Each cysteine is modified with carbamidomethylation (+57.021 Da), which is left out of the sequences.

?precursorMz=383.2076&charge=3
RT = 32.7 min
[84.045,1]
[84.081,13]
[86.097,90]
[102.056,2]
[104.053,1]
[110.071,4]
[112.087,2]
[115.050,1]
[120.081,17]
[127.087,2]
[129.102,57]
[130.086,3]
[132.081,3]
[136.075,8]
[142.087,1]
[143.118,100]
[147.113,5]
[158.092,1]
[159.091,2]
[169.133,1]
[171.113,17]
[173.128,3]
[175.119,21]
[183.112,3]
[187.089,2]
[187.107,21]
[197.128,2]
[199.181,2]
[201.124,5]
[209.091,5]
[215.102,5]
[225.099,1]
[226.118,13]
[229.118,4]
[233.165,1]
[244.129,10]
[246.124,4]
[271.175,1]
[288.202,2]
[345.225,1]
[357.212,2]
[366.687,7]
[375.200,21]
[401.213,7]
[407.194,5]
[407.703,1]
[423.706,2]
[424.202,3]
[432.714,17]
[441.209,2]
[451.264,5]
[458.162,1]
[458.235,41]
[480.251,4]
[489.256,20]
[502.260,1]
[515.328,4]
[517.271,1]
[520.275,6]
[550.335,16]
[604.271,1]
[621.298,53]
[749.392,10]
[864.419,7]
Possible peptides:
1. GLLDKYGPER 99%
Modifications: none
Chemical formula: C51H82N14O16
Monoisotopic mass: 1146.6033 Da
Mass error: -2.0 ppm
Intensity explained: 71%
Bonds covered: 7 of 9
Peak labels: 84.05 = imm(E-H2O), 84.08 = imm(K-NH3), 86.10 = imm(L/I), 102.06 = imm(E), 112.09 = imm(R-NH3), 136.08 = imm(Y), 143.12 = a2, 158.09 = y1-NH3, 171.11 = b2, 175.12 = y1, 201.12 = LD-CO internal, 229.12 = LD internal, 244.13 = DK internal, 357.21 = LDK internal, 366.69 = y6-NH3++, 375.20 = y6++, 401.21 = y3, 407.19 = DKY internal, 423.71 = y7-H2O++, 424.20 = y7-NH3++, 432.71 = y7++, 441.21 = y4-NH3, 458.24 = y4, 480.25 = y8-H2O++, 489.26 = y8++, 520.28 = LDKY internal, 604.27 = y5-NH3, 621.30 = y5, 749.39 = y6, 864.42 = y7

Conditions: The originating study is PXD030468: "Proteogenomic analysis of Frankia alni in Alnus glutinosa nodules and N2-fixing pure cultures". Sample details: organism: Frankia alni; strain: ACN14a. The protease used was trypsin. Spectrometer: Q Exactive HF.